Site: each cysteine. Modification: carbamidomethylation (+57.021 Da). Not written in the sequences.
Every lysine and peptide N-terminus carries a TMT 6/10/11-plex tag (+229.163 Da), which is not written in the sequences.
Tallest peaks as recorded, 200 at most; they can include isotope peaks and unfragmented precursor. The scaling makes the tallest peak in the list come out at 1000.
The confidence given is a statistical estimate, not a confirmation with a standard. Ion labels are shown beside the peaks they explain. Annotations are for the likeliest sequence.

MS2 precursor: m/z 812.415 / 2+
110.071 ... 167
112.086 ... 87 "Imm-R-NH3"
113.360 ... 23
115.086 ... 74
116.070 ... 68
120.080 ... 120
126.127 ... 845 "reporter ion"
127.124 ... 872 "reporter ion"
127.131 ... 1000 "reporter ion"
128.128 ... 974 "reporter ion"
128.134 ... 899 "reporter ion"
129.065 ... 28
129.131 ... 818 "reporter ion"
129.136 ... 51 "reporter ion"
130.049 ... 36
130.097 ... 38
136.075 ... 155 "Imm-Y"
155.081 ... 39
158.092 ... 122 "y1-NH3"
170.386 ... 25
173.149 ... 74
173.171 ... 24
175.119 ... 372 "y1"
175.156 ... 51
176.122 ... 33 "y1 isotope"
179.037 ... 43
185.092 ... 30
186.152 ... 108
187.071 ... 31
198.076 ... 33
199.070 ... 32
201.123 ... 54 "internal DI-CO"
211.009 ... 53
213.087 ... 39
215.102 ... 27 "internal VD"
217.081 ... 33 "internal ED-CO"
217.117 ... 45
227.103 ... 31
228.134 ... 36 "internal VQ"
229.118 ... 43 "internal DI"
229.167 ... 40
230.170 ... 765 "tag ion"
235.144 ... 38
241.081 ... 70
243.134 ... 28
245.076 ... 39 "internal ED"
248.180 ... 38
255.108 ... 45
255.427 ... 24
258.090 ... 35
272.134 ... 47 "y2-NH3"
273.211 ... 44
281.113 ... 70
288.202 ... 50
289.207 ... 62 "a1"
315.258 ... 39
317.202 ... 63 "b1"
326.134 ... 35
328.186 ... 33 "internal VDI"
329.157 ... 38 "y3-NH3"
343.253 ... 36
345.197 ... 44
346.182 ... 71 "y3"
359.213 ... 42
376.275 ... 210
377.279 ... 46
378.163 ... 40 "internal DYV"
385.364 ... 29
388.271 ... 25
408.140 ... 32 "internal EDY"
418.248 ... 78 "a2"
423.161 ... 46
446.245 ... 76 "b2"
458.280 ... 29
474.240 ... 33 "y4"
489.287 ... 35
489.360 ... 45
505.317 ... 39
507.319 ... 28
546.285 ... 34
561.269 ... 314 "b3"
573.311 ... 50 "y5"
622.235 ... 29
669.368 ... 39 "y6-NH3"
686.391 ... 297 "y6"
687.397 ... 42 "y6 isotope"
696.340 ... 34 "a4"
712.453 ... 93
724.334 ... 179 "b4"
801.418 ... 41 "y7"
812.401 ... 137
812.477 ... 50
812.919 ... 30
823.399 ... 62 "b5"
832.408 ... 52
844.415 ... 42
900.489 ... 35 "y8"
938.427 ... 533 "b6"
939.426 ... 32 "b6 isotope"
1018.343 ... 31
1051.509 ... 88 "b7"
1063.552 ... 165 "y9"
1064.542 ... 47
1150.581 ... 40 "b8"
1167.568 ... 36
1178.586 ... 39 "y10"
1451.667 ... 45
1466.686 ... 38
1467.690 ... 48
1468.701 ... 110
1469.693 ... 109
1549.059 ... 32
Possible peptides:
- SEDYVDIVQGNR - 0.99
Share of listed intensity explained: 74% | Bonds covered: 10 of 11 | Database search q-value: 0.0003 | Protein: Procollagen-lysine,2-oxoglutarate 5-dioxygenase 2 (PLOD2, O00469) | Location: 441-452 | Species: Homo sapiens | Neutral mass: 1622.815 Da

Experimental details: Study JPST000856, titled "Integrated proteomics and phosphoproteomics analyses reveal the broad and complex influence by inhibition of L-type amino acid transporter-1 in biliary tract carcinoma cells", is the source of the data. This sample is of Homo sapiens origin. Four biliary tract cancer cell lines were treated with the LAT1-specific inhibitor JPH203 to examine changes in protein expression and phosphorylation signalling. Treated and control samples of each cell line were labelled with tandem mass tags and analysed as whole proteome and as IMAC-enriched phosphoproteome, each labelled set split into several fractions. Experimental condition: strain: HuCCT1; material: biliary tract cancer cells; extract: whole proteome. For digestion, trypsin was used. Instrument | Q Exactive.